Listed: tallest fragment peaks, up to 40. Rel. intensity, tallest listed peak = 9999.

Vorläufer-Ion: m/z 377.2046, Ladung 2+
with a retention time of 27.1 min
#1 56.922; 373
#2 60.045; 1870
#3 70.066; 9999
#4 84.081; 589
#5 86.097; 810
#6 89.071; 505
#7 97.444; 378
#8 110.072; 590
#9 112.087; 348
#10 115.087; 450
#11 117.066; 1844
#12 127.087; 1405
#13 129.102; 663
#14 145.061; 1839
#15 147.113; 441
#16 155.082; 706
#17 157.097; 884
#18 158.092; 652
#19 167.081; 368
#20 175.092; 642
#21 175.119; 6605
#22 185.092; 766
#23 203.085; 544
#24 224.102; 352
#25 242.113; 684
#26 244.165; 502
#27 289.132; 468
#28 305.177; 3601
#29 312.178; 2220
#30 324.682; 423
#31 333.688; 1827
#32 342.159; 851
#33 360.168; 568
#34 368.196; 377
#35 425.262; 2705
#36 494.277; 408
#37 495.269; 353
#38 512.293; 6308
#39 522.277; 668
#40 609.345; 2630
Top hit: SGPSLHR [99%]
Modified residues: none
Elemental formula: C31H52N12O10
Error: +2.3 ppm
Backbone bonds with an ion: 6 of 6
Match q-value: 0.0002
Organism: Mus musculus
Residues the ladder does not order: none
Annotated peaks:
a1 60.045
imm P 70.066
imm L/I 86.097
imm H 110.072
imm R-NH3 112.087
a2 117.066
GP-CO internal 127.087
b2 145.061
GP internal 155.082
PS-CO internal 157.097
y1-NH3 158.092
PS-H2O internal 167.081
y1 175.119
PS internal 185.092
b3-H2O 224.102
b3 242.113
y5 2+ 305.177
y2 312.178
y6-H2O 2+ 324.682
y6 2+ 333.688
p-H2O 2+ 368.196
y3 425.262
y4-NH3 495.269
y4 512.293
y5 609.345

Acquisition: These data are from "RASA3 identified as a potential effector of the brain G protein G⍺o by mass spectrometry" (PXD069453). The sample was sourced from Mus musculus. Conditions of this sample: material: whole brain lysate immunoprecipitate; treatment: control IgG IP; extract: gel plug in-gel tryptic digest. Proteins were proteolysed with trypsin. Fragmentation: HCD; instrument: Q Exactive Plus.